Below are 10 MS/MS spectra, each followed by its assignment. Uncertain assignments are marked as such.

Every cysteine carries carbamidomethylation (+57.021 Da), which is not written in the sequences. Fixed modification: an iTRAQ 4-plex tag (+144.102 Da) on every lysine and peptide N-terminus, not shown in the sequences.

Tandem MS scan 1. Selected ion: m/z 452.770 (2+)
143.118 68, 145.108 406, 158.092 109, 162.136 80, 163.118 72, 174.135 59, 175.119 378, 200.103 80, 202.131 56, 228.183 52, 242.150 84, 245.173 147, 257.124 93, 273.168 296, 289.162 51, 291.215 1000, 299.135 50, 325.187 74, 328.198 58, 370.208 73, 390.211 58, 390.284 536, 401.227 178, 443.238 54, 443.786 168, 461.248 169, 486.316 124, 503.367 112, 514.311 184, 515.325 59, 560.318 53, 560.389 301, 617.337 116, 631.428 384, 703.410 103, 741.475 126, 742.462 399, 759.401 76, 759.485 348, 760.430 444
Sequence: GSTAVGIR
Certainty: 0.99
Modified residues: only the fixed ones
Chemical formula: C35[13C]3H69N12[15N]O12
Calculated mass: 903.5260 Da
Cleavages seen: 7 of 7
Explained peaks:
intact tag 145.108
y(1)-NH3 158.092
a(1) 174.135
y(1) 175.119
b(1) 202.131
b(2) 289.162
y(3)-NH3 328.198
b(3) 390.211
b(4)-H2O 443.238
b(4) 461.248
y(5) 515.325
b(5) 560.318
b(6) 617.337
y(7) 703.410

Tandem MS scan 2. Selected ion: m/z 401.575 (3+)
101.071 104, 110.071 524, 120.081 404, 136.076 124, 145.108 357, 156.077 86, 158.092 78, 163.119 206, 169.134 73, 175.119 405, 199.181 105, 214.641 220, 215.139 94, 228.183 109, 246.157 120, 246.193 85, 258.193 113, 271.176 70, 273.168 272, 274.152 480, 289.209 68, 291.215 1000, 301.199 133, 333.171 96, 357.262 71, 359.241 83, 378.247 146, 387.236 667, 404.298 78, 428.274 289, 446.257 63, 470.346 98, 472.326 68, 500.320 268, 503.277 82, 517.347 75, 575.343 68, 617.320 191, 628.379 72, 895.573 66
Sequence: EIIQFHK
Certainty: 0.99
Modified residues: only the fixed ones
Chemical formula: C51[13C]6H91N13[15N]2O13
Calculated mass: 1201.7063 Da
Cleavages seen: 6 of 6
Explained peaks:
immonium Q 101.071
immonium H 110.071
immonium F 120.081
intact tag 145.108
y(2)++ 214.641
a(1) 246.157
b(1) 274.152
y(1) 291.215
a(2) 359.241
b(2) 387.236
y(2) 428.274
a(3) 472.326
b(3) 500.320
y(3) 575.343
b(4) 628.379

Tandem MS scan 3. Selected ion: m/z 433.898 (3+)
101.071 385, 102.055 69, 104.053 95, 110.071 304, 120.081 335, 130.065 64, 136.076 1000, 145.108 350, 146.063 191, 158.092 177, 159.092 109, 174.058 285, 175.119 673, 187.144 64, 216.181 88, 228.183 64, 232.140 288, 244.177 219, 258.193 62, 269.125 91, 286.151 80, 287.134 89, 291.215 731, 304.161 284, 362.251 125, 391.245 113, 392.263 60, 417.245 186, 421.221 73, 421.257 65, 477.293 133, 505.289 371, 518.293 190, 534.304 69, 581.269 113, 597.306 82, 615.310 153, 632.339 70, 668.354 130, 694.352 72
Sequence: VFNYNTLER
Certainty: 0.99
Modified residues: only the fixed ones
Chemical formula: C56[13C]3H90N15[15N]O17
Calculated mass: 1298.6741 Da
Cleavages seen: 8 of 8
Explained peaks:
immonium E 102.055
immonium F 120.081
immonium Y 136.076
intact tag 145.108
y(1)-NH3 158.092
y(1) 175.119
a(1) 216.181
b(1) 244.177
y(2)-H2O 286.151
y(2)-NH3 287.134
y(2) 304.161
b(2) 391.245
y(3) 417.245
a(3) 477.293
b(3) 505.289
y(4) 518.293
y(5)-NH3 615.310
y(5) 632.339
b(4) 668.354

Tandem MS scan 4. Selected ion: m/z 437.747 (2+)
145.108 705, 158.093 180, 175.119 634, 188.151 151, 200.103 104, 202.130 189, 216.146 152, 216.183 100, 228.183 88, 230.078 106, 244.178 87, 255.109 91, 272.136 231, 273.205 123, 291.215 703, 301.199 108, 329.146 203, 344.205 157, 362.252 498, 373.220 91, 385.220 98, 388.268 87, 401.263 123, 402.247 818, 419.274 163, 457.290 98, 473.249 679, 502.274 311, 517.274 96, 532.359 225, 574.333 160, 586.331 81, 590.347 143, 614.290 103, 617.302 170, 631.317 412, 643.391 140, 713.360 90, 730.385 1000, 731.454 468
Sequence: LDAQGAR
Certainty: 0.65
Other possibilities: something else (0.35)
Explained peaks:
intact tag 145.108
y(1)-NH3 158.093
y(1) 175.119
b(2) 373.220
y(5) 502.274
y(6) 617.302

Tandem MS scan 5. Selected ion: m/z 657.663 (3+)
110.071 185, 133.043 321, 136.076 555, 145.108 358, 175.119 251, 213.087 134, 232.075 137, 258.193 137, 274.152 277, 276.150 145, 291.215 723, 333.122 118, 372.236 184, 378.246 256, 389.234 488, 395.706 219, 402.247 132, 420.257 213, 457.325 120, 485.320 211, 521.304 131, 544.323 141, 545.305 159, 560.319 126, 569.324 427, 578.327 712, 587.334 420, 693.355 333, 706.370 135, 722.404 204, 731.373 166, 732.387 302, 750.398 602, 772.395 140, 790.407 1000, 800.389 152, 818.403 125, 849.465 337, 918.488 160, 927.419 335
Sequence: MLPTYVCATPDGTEK
Certainty: 0.99
Modified residues: only the fixed ones
Chemical formula: C80[13C]6H139N19[15N]2O27S2
Calculated mass: 1969.9733 Da
Cleavages seen: 11 of 14
Explained peaks:
immonium C(cam) 133.043
immonium Y 136.076
intact tag 145.108
int. PD 213.087
int. CA 232.075
b(1) 276.150
y(1) 291.215
int. CAT 333.122
b(2) 389.234
y(6)++ 395.706
y(2)-H2O 402.247
y(2) 420.257
y(3) 521.304
y(4)-H2O 560.319
b(4)-H2O 569.324
y(4) 578.327
b(4) 587.334
y(5) 693.355
a(5) 722.404
b(5)-H2O 732.387
b(5) 750.398
y(6)-H2O 772.395
y(6) 790.407
b(6) 849.465

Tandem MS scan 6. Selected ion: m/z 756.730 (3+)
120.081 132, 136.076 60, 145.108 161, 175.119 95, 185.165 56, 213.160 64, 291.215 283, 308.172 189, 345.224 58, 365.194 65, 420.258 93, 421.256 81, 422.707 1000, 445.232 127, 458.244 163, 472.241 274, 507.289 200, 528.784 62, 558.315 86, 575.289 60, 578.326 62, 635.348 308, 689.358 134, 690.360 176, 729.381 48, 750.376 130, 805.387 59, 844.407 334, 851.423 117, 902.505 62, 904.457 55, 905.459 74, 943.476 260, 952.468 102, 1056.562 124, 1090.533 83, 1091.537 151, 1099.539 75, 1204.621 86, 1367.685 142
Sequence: YHLGNDVILFTTDGASEK
Certainty: 0.99
Modified residues: only the fixed ones
Chemical formula: C96[13C]6H158N24[15N]2O32
Calculated mass: 2267.1677 Da
Cleavages seen: 16 of 17
Explained peaks:
immonium F 120.081
immonium Y 136.076
intact tag 145.108
int. VI-CO 185.165
int. VI 213.160
y(1) 291.215
b(1) 308.172
b(5)++ 365.194
y(2) 420.258
b(6)++ 422.707
b(2) 445.232
b(7)++ 472.241
y(3) 507.289
b(8)++ 528.784
b(3) 558.315
y(4) 578.326
y(5) 635.348
b(5) 729.381
y(6) 750.376
b(6) 844.407
y(7) 851.423
b(7) 943.476
y(8) 952.468
b(8) 1056.562
y(9) 1099.539

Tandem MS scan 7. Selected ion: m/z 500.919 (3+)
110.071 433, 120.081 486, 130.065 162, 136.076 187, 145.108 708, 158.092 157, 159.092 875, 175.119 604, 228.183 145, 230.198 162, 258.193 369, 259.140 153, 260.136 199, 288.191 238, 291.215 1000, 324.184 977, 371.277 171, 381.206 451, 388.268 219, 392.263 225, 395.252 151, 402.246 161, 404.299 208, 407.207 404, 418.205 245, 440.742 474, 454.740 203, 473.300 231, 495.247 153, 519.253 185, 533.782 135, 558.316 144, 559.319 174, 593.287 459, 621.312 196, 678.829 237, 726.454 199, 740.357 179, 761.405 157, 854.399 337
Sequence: DKDNFWMTR
Certainty: 0.99
Modified residues: only the fixed ones
Chemical formula: C61[13C]6H101N17[15N]2O18S
Calculated mass: 1499.7435 Da
Cleavages seen: 6 of 8
Explained peaks:
immonium F 120.081
intact tag 145.108
y(1)-NH3 158.092
immonium W 159.092
y(1) 175.119
y(2)-NH3 259.140
b(1) 260.136
b(3)++ 324.184
b(4)++ 381.206
y(3) 407.207
b(5)++ 454.740
parent-NH3+++ 495.247
y(4) 593.287
y(8)++ 621.312
y(5) 740.357
b(4) 761.405
y(6) 854.399

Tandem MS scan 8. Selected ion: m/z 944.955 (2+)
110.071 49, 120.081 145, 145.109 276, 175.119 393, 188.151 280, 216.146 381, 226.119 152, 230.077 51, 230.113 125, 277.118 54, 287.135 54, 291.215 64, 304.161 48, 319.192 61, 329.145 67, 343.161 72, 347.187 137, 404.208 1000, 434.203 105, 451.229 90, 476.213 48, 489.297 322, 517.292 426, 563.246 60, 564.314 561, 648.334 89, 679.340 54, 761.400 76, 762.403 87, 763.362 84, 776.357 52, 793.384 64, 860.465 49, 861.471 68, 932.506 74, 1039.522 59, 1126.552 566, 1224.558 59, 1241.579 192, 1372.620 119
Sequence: AISDELDHALNDMTSI
Certainty: 0.60
Other possibilities: something else (0.40)
Explained peaks:
immonium H 110.071
intact tag 145.109
a(1) 188.151
b(1) 216.146
y(4) 451.229
y(7)-NH3 776.357
y(7) 793.384

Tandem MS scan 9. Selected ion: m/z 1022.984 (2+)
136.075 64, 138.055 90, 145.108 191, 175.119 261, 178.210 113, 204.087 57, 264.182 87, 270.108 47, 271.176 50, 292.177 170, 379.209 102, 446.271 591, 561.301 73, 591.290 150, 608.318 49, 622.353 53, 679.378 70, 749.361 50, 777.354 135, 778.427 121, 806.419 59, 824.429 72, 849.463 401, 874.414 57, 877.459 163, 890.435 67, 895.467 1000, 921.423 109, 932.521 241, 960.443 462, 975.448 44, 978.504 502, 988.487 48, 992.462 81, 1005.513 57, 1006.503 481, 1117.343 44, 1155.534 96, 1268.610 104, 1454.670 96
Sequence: FSPDGELYASGSEDGTLR
Certainty: 0.99
Modified residues: only the fixed ones
Chemical formula: C85[13C]3H133N22[15N]O33
Calculated mass: 2043.9507 Da
Cleavages seen: 10 of 17
Explained peaks:
immonium Y 136.075
intact tag 145.108
y(1) 175.119
a(1) 264.182
int. PDG 270.108
y(2)-NH3 271.176
b(1) 292.177
b(2) 379.209
y(4) 446.271
y(5) 561.301
b(4) 591.290
a(6) 749.361
b(6) 777.354
b(7) 890.435
y(9) 921.423
y(10)-NH3 975.448
y(10) 992.462
y(11) 1155.534
y(14) 1454.670

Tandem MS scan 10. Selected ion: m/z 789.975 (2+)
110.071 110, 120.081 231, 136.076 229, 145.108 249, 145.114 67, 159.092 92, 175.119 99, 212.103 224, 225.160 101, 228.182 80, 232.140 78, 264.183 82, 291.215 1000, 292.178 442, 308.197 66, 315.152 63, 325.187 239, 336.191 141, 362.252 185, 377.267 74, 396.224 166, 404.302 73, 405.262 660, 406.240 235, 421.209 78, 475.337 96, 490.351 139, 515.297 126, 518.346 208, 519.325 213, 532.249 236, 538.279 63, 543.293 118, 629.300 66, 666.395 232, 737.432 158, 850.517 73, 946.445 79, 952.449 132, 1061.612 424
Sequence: FLIPNLAFIDK
Certainty: 0.99
Modified residues: only the fixed ones
Chemical formula: C72[13C]6H123N15[15N]2O17
Calculated mass: 1577.9425 Da
Cleavages seen: 9 of 10
Explained peaks:
immonium F 120.081
intact tag 145.108
int. PN 212.103
a(1) 264.183
y(1) 291.215
b(1) 292.178
int. IPN 325.187
a(2) 377.267
int. PNLA 396.224
b(2) 405.262
y(2) 406.240
a(3) 490.351
b(3) 518.346
y(3) 519.325
int. PNLAF 543.293
y(4) 666.395
y(5) 737.432
y(6) 850.517
y(8) 1061.612

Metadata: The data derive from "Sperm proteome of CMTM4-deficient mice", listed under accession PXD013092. Organism of origin: Mus musculus. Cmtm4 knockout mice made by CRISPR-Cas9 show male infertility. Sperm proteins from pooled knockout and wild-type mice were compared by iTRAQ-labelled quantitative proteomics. The sample: material: sperm; itraq mix: Cmtm4 knockout and wild type. The proteins were cleaved with trypsin. What were the spectra measured on? Q Exactive.